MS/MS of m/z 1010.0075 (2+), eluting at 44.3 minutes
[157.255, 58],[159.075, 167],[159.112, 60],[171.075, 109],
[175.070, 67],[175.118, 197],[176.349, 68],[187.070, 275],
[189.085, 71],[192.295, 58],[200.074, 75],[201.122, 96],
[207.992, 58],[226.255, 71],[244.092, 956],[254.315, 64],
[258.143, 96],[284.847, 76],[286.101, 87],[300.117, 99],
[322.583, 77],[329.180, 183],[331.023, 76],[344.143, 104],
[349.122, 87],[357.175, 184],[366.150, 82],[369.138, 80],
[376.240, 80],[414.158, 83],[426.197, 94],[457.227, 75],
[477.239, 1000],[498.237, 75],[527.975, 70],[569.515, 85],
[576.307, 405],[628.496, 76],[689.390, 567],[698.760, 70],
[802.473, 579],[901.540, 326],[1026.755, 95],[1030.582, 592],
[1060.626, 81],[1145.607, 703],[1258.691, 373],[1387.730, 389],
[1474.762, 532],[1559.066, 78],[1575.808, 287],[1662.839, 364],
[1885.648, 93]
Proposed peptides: no peptide assigned
Observed mass: 2018.000 Da

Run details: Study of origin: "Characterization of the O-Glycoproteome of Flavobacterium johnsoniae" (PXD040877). The sample material stems from Flavobacterium johnsoniae UW101. Conditions of this sample: strain: UW101; material: soluble fraction; extract: SDS-PAGE gel bands, trypsin digest. The enzyme used for digestion was trypsin. The measurements were made on Orbitrap Fusion Lumos.